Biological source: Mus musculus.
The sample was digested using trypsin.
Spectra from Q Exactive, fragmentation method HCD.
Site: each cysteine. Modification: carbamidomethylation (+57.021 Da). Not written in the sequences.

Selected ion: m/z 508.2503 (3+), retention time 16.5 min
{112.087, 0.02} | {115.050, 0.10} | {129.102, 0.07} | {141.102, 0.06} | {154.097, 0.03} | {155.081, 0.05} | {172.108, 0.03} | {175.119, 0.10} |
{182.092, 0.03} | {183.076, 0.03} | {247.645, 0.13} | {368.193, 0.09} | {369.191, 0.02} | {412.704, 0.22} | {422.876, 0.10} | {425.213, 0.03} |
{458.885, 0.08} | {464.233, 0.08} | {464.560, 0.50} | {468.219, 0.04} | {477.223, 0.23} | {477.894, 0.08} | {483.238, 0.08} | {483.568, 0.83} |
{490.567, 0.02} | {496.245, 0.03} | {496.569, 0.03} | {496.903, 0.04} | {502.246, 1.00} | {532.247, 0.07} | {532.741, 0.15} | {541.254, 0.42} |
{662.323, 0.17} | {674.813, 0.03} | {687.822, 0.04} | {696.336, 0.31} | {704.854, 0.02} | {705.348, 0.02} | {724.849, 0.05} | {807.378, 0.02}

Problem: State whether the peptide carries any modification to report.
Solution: Yes, it has a diglycine remnant of ubiquitin on K3.

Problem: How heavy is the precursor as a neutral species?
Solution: It comes to 1521.729 Da, via (m/z − 1.00728) × 3.

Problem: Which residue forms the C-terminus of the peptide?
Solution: R (arginine).

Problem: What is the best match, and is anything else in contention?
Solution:
1. QAK[GG]QESNEYRR (very high)

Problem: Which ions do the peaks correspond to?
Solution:
mz,ion
112.087,imm(R-NH3)
172.108,a2
175.119,y1
182.092,b2-H2O
183.076,b2-NH3
247.645,y3^2
369.191,y5^2
412.704,y6^2
425.213,b3-NH3
468.219,y7-H2O^2
477.223,y7^2
502.246,p-H2O^3
532.247,y8-H2O^2
532.741,y8-NH3^2
541.254,y8^2
662.323,y9^2
674.813,b10^2
807.378,y6-NH3

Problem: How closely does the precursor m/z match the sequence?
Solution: theoretical_mz=508.2501; error=+0.4 ppm.